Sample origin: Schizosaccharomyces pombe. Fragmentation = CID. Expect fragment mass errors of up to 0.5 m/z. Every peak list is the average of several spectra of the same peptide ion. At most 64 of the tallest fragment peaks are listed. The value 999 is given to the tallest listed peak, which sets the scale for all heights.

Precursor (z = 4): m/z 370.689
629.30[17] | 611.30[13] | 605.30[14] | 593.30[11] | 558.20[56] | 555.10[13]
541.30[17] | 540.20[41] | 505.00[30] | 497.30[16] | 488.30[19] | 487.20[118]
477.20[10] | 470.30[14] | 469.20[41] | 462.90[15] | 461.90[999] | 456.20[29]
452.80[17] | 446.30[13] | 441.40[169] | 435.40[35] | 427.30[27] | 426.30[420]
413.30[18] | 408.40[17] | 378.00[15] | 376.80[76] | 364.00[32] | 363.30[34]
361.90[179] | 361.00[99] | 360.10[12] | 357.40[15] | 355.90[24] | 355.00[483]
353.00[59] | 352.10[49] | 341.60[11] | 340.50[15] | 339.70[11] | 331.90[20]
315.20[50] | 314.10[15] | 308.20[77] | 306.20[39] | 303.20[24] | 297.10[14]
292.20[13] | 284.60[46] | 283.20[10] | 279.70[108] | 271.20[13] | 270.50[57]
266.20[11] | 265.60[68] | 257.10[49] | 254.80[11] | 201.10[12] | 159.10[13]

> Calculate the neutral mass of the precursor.
Neutral mass = 4 × (m/z − 1.00728) = 1478.727 Da.

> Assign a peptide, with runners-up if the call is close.
GTVNDAAVFPHHSK
Match confidence: confident

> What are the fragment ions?
- y(7)^2, 426.30
- y(8)^2, 461.90
- y(12)^3, 441.40
- b(5), 487.20
- b(6), 558.20
- b(6)^2, 279.70
- b(7)^2, 315.20
- b(6)-H2O, 540.20
- b(5) 13C, 488.30
- b(6)-H2O 13C, 541.30